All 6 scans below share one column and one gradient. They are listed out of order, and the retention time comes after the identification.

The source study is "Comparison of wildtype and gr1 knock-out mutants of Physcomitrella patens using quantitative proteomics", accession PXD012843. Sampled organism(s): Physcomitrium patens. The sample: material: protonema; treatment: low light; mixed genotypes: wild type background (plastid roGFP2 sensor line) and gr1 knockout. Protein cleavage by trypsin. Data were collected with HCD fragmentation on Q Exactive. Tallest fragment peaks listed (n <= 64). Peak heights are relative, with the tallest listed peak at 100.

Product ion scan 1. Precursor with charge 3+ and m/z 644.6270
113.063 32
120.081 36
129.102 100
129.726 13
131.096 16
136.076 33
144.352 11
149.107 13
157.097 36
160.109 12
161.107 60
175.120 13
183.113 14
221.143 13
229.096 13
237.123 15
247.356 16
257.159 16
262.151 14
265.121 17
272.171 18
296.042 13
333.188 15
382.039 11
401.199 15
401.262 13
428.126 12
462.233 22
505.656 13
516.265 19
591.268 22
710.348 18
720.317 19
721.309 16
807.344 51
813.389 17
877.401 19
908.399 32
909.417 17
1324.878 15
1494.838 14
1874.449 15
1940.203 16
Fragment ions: 120.081 [Imm-F] | 129.102 [a2] | 136.076 [Imm-Y] | 157.097 [b2] | 175.120 [y1] | 262.151 [y2] | 333.188 [y3] | 462.233 [y4] | 591.268 [y5] | 720.317 [y6] | 807.344 [y7] | 877.401 [b9] | 908.399 [y8]
Putative IDs:
#1 GVGAYDKDAFTSEEEASR, 99%
RT: 89.8 min

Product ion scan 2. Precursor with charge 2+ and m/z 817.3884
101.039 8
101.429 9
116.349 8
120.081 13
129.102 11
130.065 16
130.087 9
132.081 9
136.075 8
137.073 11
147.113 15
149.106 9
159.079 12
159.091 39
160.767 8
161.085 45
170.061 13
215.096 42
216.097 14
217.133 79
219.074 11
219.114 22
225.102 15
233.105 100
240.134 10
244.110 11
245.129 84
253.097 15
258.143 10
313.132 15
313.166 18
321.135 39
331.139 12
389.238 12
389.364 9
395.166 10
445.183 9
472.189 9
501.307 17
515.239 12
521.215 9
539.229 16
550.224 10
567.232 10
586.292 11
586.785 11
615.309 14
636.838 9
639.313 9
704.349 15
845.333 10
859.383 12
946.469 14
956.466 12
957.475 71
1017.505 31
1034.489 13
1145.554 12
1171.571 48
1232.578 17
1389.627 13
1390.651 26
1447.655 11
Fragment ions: 129.102 [y1-H2O] | 130.087 [y1-NH3] | 147.113 [y1] | 159.091 [Imm-W] | 244.110 [b2] | 258.143 [y2-H2O] | 313.132 [b3-H2O] | 331.139 [b3] | 389.238 [y3] | 704.349 [y6] | 946.469 [y8] | 1017.505 [y9] | 1145.554 [y10] | 1232.578 [y11] | 1390.651 [y13]
Putative IDs:
#1 WGSASQAEIDAELEK, 99%
RT: 125.4 min

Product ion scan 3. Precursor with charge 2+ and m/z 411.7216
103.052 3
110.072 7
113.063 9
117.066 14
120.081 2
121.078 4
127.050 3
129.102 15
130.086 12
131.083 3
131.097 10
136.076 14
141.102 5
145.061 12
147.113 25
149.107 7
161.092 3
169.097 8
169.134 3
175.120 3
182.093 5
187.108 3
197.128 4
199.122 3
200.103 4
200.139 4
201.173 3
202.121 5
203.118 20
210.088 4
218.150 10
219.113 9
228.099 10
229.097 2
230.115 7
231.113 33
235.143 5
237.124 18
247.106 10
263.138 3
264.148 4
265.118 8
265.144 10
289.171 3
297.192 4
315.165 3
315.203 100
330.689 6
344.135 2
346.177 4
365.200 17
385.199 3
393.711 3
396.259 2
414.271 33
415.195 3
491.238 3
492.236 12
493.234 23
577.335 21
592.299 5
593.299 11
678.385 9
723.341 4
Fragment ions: 117.066 [a2] | 127.050 [b2-H2O] | 129.102 [y1-H2O] | 130.086 [y1-NH3] | 136.076 [Imm-Y] | 141.102 [internal-PA-CO] | 145.061 [b2] | 147.113 [y1] | 169.097 [internal-PA] | 169.134 [internal-VP-CO] | 197.128 [internal-VP] | 200.139 [y2-H2O] | 218.150 [y2] | 228.099 [b3-H2O] | 235.143 [internal-YV-CO] | 237.124 [internal-TY-CO] | 247.106 [internal-TY-H2O] | 263.138 [internal-YV] | 265.118 [internal-TY] | 289.171 [y5²⁺] | 297.192 [y3-H2O] | 315.203 [y3] | 330.689 [y6-H2O²⁺] | 396.259 [y4-H2O] | 414.271 [y4] | 577.335 [y5] | 678.385 [y6]
Putative IDs:
#1 GSTYVPAK, 99%
RT: 38.0 min

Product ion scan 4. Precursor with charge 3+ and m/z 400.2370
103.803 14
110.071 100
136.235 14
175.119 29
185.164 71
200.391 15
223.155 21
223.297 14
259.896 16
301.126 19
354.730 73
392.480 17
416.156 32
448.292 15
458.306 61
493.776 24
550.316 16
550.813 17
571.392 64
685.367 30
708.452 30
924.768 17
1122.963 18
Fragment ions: 110.071 [Imm-H] | 175.119 [y1] | 185.164 [a2] | 354.730 [y6²⁺] | 416.156 [internal-DYH] | 458.306 [y4] | 493.776 [y8²⁺] | 550.316 [y9²⁺] | 550.813 [y9²⁺ iso1] | 571.392 [y5] | 708.452 [y6]
Putative IDs:
#1 VIDYHIGLLR, 99%
RT: 128.8 min

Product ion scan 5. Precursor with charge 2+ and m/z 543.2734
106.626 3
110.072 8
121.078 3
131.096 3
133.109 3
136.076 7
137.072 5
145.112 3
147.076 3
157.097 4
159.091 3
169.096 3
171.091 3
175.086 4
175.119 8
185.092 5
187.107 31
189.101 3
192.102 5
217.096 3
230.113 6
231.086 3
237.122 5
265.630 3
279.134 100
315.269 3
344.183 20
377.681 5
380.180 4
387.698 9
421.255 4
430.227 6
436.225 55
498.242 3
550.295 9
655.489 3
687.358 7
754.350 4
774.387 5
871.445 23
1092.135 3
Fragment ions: 110.072 [Imm-H] | 157.097 [internal-PS-CO] | 175.119 [y1] | 185.092 [internal-PS] | 187.107 [a2] | 344.183 [y5²⁺] | 387.698 [y6²⁺] | 421.255 [y3] | 436.225 [y7²⁺] | 550.295 [y4] | 687.358 [y5] | 774.387 [y6] | 871.445 [y7]
Putative IDs:
#1 DVPSHEFVR, 99%
RT: 64.4 min

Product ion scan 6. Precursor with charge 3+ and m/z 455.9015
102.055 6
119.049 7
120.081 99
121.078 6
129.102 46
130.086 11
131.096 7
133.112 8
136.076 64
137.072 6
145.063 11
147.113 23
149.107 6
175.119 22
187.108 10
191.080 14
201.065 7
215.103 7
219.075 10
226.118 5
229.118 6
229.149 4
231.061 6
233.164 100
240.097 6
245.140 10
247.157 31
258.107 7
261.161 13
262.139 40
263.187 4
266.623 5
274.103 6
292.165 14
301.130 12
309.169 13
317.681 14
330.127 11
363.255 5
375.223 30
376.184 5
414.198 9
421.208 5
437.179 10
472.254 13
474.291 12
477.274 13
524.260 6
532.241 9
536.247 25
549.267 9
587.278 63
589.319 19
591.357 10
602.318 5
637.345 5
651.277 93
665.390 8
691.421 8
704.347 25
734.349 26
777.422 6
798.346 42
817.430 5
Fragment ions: 102.055 [Imm-E] | 129.102 [y1-H2O] | 130.086 [y1-NH3] | 136.076 [Imm-Y] | 147.113 [y1] | 262.139 [y2] | 266.623 [b4-NH3²⁺] | 292.165 [b2] | 330.127 [internal-DDV] | 375.223 [y3] | 421.208 [b3] | 474.291 [y4] | 532.241 [b4-NH3] | 549.267 [b4] | 589.319 [y5] | 704.347 [y6] | 817.430 [y7]
Putative IDs:
#1 YKEQIDDVLDK, 99%
Probable co-eluting peptide: LFDVM(+15.99)DR, 2+, precursor 456.22. Ions: 175.119 [y1] | 261.161 [b2] | 376.184 [b3] | 437.179 [y3] | 536.247 [y4] | 651.277 [y5] | 798.346 [y6]
RT: 89.0 min